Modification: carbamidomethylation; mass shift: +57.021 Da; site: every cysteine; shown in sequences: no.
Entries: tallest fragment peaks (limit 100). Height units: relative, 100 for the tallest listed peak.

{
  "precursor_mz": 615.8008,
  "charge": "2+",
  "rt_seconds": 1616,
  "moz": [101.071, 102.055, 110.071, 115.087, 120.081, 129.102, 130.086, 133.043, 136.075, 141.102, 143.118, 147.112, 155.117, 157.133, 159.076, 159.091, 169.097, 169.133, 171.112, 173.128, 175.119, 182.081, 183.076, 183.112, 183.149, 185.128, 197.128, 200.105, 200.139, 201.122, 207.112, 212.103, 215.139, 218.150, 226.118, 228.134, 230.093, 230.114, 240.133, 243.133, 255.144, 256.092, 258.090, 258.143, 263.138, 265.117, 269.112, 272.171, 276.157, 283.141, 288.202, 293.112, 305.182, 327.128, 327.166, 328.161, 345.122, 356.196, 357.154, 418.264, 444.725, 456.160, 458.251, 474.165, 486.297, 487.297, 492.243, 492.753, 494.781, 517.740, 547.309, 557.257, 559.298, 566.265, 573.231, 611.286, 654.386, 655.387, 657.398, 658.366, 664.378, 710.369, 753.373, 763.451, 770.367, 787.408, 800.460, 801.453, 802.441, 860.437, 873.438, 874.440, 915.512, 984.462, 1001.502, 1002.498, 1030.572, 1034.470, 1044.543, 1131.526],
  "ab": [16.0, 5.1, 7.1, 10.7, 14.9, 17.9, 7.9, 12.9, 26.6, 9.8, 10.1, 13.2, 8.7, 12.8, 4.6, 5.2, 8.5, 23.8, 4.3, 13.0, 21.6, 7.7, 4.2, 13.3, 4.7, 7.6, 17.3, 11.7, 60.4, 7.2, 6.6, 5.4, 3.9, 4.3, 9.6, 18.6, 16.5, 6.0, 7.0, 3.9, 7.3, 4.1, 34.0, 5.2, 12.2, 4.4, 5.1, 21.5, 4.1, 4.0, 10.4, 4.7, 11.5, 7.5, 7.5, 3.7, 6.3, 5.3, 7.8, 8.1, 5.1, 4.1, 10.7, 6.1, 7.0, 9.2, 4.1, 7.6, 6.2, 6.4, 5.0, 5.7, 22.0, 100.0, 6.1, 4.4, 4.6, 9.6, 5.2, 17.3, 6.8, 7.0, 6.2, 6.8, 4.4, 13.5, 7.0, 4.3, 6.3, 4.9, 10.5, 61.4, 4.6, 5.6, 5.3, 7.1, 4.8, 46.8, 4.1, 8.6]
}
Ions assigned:
| m/z | ion |
|---|---|
| 102.055 | immonium E |
| 133.043 | immonium C(cam) |
| 159.091 | immonium W |
| 169.133 | a_2 |
| 175.119 | y_1 |
| 197.128 | b_2 |
| 255.144 | y_2-NH3 |
| 272.171 | y_2 |
| 345.122 | int. PCS |
| 357.154 | b_3 |
| 458.251 | y_3 |
| 474.165 | int. PCSE |
| 517.740 | y_8(2+) |
| 557.257 | y_9-H2O(2+) |
| 559.298 | y_4 |
| 566.265 | y_9(2+) |
| 573.231 | b_5 |
| 658.366 | y_5 |
| 787.408 | y_6 |
| 874.440 | y_7 |
| 1034.470 | y_8 |
| 1131.526 | y_9 |
Candidate: VPCSEVTWPR (very high, 99%)
Modifications: only the fixed ones | Elemental formula: C54H83N15O16S | Monoisotopic mass: 1229.5863 Da | Precursor error: +0.6 ppm | Share of listed intensity explained: 39% | Cleavages seen: 9 of 9 | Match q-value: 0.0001 | Observed mass: 1229.587 Da

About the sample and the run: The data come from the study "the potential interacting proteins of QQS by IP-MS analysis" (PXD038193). Taxon: Arabidopsis thaliana. Sample details: material: anthers; time: flower stage 12-15; genotype: wild type; extract: anti-FLAG immunoprecipitation. Digestion: trypsin. The instrument in this experiment was LTQ; ions were fragmented by HCD.